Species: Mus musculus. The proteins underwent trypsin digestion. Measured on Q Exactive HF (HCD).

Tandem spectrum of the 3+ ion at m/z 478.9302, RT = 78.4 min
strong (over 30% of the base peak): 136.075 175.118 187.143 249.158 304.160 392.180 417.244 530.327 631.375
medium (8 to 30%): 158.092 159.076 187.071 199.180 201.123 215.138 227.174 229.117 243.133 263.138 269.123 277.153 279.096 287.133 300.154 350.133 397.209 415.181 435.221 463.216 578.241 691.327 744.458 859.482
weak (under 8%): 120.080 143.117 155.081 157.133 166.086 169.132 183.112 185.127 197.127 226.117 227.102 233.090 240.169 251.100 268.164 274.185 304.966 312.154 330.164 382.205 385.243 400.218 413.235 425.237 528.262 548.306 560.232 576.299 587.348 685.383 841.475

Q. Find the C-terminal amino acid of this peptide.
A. The residue is arginine (R).

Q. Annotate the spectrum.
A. [(175.118, "y1 +R"), (304.160, "y2 +E"), (417.244, "y3 +I"), (530.327, "y4 +L"), (631.375, "y5 +T"), (744.458, "y6 +I"), (859.482, "y7 +D"), (277.153, "b2 +IY"), (392.180, "b3 +D"), (463.216, "b4 +A"), (576.299, "b5 +L"), (691.327, "b6 +D"), (158.092, "y1-NH3"), (287.133, "y2-NH3"), (400.218, "y3-NH3"), (841.475, "y7-H2O"), (249.158, "a2"), (435.221, "a4"), (548.306, "a5"), (157.133, "int(AL-CO)"), (159.076, "int(DA-CO)"), (185.127, "int(AL)"), (187.071, "int(DA)"), (187.143, "int(IT-CO)"), (197.127, "int(IT-H2O)"), (199.180, "int(LI-CO)"), (201.123, "int(LD-CO)"), (215.138, "int(IT)"), (227.174, "int(LI)"), (229.117, "int(LD)"), (243.133, "int(IE)"), (251.100, "int(YD-CO)"), (279.096, "int(YD)"), (300.154, "int(DAL)"), (312.154, "int(DIT-H2O)"), (330.164, "int(DIT)"), (350.133, "int(YDA)"), (413.235, "int(ALDI)"), (415.181, "int(DALD)"), (136.075, "immonium Y")]

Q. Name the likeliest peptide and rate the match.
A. IYDALDITLIER
Est. probability: 0.99

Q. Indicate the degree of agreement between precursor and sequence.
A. Referenced to the computed m/z of 478.9328, the error is -5.4 ppm.

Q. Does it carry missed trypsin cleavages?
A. The peptide contains none.